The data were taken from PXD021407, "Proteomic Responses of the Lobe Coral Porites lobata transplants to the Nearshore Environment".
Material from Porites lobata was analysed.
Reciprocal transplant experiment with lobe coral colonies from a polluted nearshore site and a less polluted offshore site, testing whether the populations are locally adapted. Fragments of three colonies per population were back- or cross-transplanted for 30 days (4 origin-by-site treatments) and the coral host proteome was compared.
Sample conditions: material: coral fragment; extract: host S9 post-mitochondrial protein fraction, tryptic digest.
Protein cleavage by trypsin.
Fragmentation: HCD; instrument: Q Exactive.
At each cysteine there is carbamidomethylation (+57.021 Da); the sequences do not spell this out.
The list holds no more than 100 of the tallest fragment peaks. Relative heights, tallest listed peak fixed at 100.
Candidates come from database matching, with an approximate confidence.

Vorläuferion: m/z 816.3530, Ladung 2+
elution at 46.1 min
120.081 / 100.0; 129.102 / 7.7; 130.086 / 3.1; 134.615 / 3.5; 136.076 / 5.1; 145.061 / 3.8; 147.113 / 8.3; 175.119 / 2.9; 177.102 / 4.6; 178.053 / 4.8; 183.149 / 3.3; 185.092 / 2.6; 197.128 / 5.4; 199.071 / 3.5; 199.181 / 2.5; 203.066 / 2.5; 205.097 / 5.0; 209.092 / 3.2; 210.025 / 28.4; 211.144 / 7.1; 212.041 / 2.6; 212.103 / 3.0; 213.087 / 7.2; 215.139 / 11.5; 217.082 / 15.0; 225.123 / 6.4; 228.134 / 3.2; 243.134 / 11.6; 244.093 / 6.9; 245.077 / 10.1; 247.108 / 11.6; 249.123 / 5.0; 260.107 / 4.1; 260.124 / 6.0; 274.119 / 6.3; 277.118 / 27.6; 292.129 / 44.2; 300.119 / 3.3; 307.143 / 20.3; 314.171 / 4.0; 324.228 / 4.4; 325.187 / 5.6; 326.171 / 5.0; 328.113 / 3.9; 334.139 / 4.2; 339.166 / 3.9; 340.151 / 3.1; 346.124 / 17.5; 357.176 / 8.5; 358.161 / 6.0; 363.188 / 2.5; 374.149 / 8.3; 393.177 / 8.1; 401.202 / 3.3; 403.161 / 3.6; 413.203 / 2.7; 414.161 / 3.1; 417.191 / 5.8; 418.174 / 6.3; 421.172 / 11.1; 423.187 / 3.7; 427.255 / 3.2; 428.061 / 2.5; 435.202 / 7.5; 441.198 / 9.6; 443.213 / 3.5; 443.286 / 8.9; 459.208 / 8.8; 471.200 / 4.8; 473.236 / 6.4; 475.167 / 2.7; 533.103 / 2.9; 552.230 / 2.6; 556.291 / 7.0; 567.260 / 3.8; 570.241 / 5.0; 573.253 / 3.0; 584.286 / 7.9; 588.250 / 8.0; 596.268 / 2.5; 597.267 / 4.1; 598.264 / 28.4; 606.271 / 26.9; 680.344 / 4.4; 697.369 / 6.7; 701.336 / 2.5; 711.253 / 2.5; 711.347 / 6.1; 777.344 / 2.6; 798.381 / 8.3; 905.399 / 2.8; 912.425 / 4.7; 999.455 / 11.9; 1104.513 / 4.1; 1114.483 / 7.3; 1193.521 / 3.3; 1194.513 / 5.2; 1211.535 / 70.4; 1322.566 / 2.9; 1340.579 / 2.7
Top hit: SGFEPDSNSIYQCK
Chance of being right: 0.99
Runners-up: none
Elemental formula: C69H102N18O26S | Share of listed intensity explained: 58% | Stretches of unproven order: S1-G2
Fragment assignments: [(147.113, "y1"), (307.143, "y2"), (435.202, "y3"), (598.264, "y4"), (711.347, "y5"), (798.381, "y6"), (912.425, "y7"), (999.455, "y8"), (1114.483, "y9"), (1211.535, "y10"), (606.271, "y10²⁺"), (1340.579, "y11"), (145.061, "b2"), (292.129, "b3"), (421.172, "b4"), (129.102, "y1-H2O"), (130.086, "y1-NH3"), (417.191, "y3-H2O"), (418.174, "y3-NH3"), (1193.521, "y10-H2O"), (1194.513, "y10-NH3"), (597.267, "y10-H2O²⁺"), (1322.566, "y11-H2O"), (274.119, "b3-H2O"), (403.161, "b4-H2O"), (393.177, "a4"), (177.102, "int(GF-CO)"), (185.092, "int(PD-CO)"), (203.066, "int(DS)"), (205.097, "int(GF)"), (213.087, "int(PD)"), (249.123, "int(FE-CO)"), (277.118, "int(FE)"), (300.119, "int(PDS)"), (334.139, "int(GFE)"), (414.161, "int(PDSN)"), (120.081, "immonium F"), (136.076, "immonium Y")]